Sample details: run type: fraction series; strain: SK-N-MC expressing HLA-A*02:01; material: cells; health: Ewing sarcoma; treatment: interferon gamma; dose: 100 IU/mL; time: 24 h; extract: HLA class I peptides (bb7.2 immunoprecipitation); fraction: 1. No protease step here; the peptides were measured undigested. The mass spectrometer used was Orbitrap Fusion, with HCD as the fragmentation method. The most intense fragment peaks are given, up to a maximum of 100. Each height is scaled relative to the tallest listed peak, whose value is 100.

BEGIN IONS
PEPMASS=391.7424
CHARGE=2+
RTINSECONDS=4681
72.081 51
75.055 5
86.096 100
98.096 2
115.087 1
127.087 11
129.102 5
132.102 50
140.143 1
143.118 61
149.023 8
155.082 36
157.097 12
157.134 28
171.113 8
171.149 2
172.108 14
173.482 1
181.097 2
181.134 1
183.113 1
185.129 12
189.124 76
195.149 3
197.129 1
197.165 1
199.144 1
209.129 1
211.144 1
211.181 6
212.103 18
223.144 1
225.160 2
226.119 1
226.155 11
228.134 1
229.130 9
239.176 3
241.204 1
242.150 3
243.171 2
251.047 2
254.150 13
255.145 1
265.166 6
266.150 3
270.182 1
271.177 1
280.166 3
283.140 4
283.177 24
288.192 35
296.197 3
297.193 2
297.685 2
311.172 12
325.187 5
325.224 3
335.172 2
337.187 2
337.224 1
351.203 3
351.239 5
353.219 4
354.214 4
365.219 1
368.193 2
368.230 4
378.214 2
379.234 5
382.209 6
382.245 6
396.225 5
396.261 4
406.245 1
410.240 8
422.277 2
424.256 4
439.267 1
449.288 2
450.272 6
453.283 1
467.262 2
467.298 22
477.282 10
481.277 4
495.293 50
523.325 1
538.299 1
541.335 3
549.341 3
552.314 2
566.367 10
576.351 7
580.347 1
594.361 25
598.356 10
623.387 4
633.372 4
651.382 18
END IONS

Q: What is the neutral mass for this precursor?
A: 781.470 Da; that is (m/z − 1.00728) times 2.

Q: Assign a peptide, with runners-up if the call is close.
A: ALGPGVVGI (confidence 99%)

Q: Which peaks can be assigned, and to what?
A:
132.102,y_1
189.124,y_2
288.192,y_3
541.335,y_6
598.356,y_7
185.129,b_2
242.150,b_3
396.225,b_5
495.293,b_6
594.361,b_7
651.382,b_8
171.113,y_2-H2O
270.182,y_3-H2O
378.214,b_5-H2O
477.282,b_6-H2O
576.351,b_7-H2O
633.372,b_8-H2O
157.134,a_2
368.230,a_5
467.298,a_6
566.367,a_7
623.387,a_8
127.087,GP-CO internal
129.102,GV-CO internal
155.082,GP internal
157.097,GV internal
171.149,VV-CO internal
199.144,VV internal
212.103,GPG internal
254.150,PGV internal
311.172,GPGV internal
325.187,LGPG internal
353.219,PGVV internal
410.240,PGVVG internal
72.081,imm. V
86.096,imm. L/I